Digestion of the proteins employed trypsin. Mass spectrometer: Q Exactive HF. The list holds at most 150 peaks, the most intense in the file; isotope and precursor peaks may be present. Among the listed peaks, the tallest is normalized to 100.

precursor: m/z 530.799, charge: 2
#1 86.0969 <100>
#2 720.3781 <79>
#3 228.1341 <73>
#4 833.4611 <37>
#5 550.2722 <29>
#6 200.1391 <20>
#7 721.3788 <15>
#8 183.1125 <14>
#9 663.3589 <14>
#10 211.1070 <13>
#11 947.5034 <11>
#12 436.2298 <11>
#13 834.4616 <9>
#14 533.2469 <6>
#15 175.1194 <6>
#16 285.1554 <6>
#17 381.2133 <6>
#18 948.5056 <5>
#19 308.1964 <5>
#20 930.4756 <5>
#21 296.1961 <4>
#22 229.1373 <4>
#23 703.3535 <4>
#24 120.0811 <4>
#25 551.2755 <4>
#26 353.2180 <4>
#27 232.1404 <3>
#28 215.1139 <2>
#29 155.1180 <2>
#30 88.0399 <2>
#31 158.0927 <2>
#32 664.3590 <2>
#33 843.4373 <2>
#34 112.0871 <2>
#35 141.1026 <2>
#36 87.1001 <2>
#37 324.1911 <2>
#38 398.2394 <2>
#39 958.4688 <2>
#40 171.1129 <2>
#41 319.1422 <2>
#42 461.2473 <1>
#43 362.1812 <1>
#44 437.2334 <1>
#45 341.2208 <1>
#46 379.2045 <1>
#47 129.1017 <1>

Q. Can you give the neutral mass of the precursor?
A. 1059.583 Da, the result of (m/z minus 1.00728) times 2.

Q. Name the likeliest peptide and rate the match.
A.
1. INIGINGFGR - high, 99%

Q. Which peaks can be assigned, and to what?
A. 86.0969 [imm(L/I)], 87.1001 [imm(L/I) isotope], 112.0871 [imm(R-NH3)], 120.0811 [imm(F)], 158.0927 [y1-NH3], 171.1129 [internal-IG], 175.1194 [y1], 200.1391 [a2], 211.1070 [b2-NH3], 215.1139 [y2-NH3], 228.1341 [b2], 229.1373 [b2 isotope], 232.1404 [y2], 285.1554 [internal-NIG], 319.1422 [internal-NGF], 324.1911 [b3-NH3], 341.2208 [b3], 362.1812 [y3-NH3], 379.2045 [y3], 381.2133 [b4-NH3], 398.2394 [b4], 436.2298 [y4], 437.2334 [y4 isotope], 533.2469 [y5-NH3], 550.2722 [y5], 551.2755 [y5 isotope], 663.3589 [y6], 664.3590 [y6 isotope], 703.3535 [y7-NH3], 720.3781 [y7], 721.3788 [y7 isotope], 833.4611 [y8], 834.4616 [y8 isotope], 930.4756 [y9-NH3], 947.5034 [y9], 948.5056 [y9 isotope]

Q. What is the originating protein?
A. Glyceraldehyde-3-phosphate dehydrogenase (DPMN_123012, A0A9D4GTI0), residues 4 to 13.

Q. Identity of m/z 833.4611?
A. m/z 833.4611 is labelled y8, which refers to the last 8 residues (IGINGFGR), charge 1+.

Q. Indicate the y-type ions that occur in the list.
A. y1, y2, y3, y4, y5, y6, y7, y8 and y9.